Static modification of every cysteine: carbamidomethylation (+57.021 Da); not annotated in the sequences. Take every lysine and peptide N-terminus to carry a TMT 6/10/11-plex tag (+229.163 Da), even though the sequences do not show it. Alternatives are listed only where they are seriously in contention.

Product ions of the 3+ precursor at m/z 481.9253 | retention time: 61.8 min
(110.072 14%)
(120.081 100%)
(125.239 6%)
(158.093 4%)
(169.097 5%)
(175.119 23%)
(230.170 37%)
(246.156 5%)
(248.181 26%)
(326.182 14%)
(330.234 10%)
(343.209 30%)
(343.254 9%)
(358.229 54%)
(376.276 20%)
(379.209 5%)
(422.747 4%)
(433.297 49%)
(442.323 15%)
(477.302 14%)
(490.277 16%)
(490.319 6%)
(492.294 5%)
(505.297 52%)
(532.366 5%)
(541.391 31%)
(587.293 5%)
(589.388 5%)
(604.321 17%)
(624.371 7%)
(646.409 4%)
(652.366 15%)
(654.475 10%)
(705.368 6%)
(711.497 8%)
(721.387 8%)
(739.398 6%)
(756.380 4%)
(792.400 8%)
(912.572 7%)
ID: QFFSTNFPAR
Reliability: secure
Molecular formula: C65[13C]4H99N16[15N]O17
Precursor error: +2.2 ppm
Bond coverage: 9 of 9
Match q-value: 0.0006
Protein match: 2-iminobutanoate/2-iminopropanoate deaminase (RIDA, A0A8C5F3I9)
Location: 98-107
Stretches of unproven order: none
Identified fragments:
m/z 120.081: imm F
m/z 158.093: y1-NH3
m/z 169.097: PA internal
m/z 175.119: y1
m/z 230.170: tag ion
m/z 246.156: y2
m/z 326.182: y3-NH3
m/z 330.234: a1
m/z 343.209: y3
m/z 358.229: b1
m/z 477.302: a2
m/z 490.277: y4
m/z 505.297: b2
m/z 587.293: y5-NH3
m/z 604.321: y5
m/z 624.371: a3
m/z 652.366: b3
m/z 705.368: y6
m/z 721.387: b4-H2O
m/z 739.398: b4
m/z 792.400: y7
Apparently also in the isolation window: LVVLGSGGVGK [z=3] - y1 376.276, y2 433.297, b2 442.323, y3 532.366, b3 541.391, y4 589.388, y5 646.409, b4 654.475, b5 711.497, b8 912.572

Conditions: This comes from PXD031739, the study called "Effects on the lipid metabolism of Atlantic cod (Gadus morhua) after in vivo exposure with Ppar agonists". Sampled organism(s): Gadus morhua. Sample conditions: material: liver. Protease used: trypsin. Which instrument and fragmentation? Q Exactive and HCD.